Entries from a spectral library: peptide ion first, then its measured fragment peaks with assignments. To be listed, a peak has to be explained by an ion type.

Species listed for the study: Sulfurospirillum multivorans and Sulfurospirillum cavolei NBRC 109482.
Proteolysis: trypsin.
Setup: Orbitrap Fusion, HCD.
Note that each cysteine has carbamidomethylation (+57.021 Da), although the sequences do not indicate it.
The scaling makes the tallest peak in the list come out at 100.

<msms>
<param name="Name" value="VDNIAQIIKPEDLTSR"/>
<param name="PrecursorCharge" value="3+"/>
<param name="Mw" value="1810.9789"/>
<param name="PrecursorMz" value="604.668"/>
<peakList>
<peak productMz="187.11" rel="16" label="a2"/>
<peak productMz="200.10" rel="22" label="int AQ"/>
<peak productMz="200.14" rel="16" label="int NI-CO"/>
<peak productMz="215.10" rel="27" label="b2"/>
<peak productMz="228.13" rel="10" label="int NI"/>
<peak productMz="230.08" rel="12" label="int DN"/>
<peak productMz="242.19" rel="7" label="int IK"/>
<peak productMz="313.19" rel="28" label="int IAQ"/>
<peak productMz="329.15" rel="37" label="b3"/>
<peak productMz="343.16" rel="10" label="int DNI"/>
<peak productMz="409.21" rel="8" label="y7 2+"/>
<peak productMz="414.20" rel="7" label="int DNIA"/>
<peak productMz="426.27" rel="7" label="int IAQI"/>
<peak productMz="473.25" rel="15" label="y8 2+"/>
<peak productMz="476.28" rel="17" label="y4"/>
<peak productMz="586.34" rel="8" label="y10 2+"/>
<peak productMz="591.31" rel="7" label="y5"/>
<peak productMz="641.36" rel="7" label="y11-H2O 2+"/>
<peak productMz="641.86" rel="10" label="y11-NH3 2+"/>
<peak productMz="650.37" rel="13" label="y11 2+"/>
<peak productMz="685.89" rel="53" label="y12 2+"/>
<peak productMz="742.43" rel="11" label="y13 2+"/>
<peak productMz="799.45" rel="23" label="y14 2+"/>
<peak productMz="817.41" rel="100" label="y7"/>
<peak productMz="848.45" rel="6" label="y15-NH3 2+"/>
<peak productMz="856.96" rel="28" label="y15 2+"/>
<peak productMz="945.50" rel="33" label="y8"/>
<peak productMz="1058.59" rel="30" label="y9"/>
<peak productMz="1171.67" rel="12" label="y10"/>
</peakList>
</msms>
Confidence: 0.99

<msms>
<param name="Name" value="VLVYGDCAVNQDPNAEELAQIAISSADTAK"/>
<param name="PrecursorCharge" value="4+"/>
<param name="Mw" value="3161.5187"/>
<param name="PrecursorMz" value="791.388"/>
<peakList>
<peak productMz="129.10" rel="13" label="y1-H2O"/>
<peak productMz="136.08" rel="13" label="imm. Y"/>
<peak productMz="147.11" rel="12" label="y1"/>
<peak productMz="157.13" rel="8" label="int LA-CO"/>
<peak productMz="185.13" rel="10" label="int LA"/>
<peak productMz="185.16" rel="34" label="a2"/>
<peak productMz="200.10" rel="9" label="int AQ"/>
<peak productMz="212.10" rel="10" label="int PN"/>
<peak productMz="213.16" rel="56" label="b2"/>
<peak productMz="243.11" rel="11" label="int NQ"/>
<peak productMz="312.23" rel="23" label="b3"/>
<peak productMz="319.20" rel="13" label="y3"/>
<peak productMz="358.14" rel="13" label="int NQD"/>
<peak productMz="412.18" rel="13" label="int PNAE"/>
<peak productMz="434.22" rel="9" label="y4"/>
<peak productMz="505.26" rel="12" label="y5"/>
<peak productMz="541.23" rel="15" label="int PNAEE"/>
<peak productMz="592.29" rel="32" label="y6"/>
<peak productMz="654.31" rel="11" label="int PNAEEL"/>
<peak productMz="679.33" rel="82" label="y7"/>
<peak productMz="863.45" rel="100" label="y9"/>
<peak productMz="878.41" rel="30" label="b8"/>
<peak productMz="914.97" rel="14" label="y18 2+"/>
<peak productMz="976.53" rel="31" label="y10"/>
<peak productMz="977.48" rel="29" label="b9"/>
<peak productMz="1104.59" rel="17" label="y11"/>
<peak productMz="1175.63" rel="15" label="y12"/>
<peak productMz="1334.61" rel="10" label="b12"/>
</peakList>
</msms>
Confidence: 0.99

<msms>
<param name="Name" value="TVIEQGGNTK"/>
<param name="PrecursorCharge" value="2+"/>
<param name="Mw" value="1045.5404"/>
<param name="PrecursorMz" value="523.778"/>
<peakList>
<peak productMz="129.10" rel="4" label="y1-H2O"/>
<peak productMz="173.13" rel="100" label="a2"/>
<peak productMz="201.12" rel="42" label="b2"/>
<peak productMz="215.14" rel="8" label="int IE-CO"/>
<peak productMz="243.13" rel="6" label="int IE"/>
<peak productMz="248.16" rel="18" label="y2"/>
<peak productMz="314.21" rel="5" label="b3"/>
<peak productMz="362.20" rel="4" label="y3"/>
<peak productMz="423.72" rel="5" label="y8 2+"/>
<peak productMz="476.25" rel="16" label="y5"/>
<peak productMz="587.28" rel="12" label="y6-NH3"/>
<peak productMz="604.31" rel="24" label="y6"/>
<peak productMz="715.34" rel="7" label="y7-H2O"/>
<peak productMz="733.35" rel="45" label="y7"/>
<peak productMz="829.40" rel="3" label="y8-NH3"/>
<peak productMz="846.43" rel="61" label="y8"/>
</peakList>
</msms>
Confidence: 0.99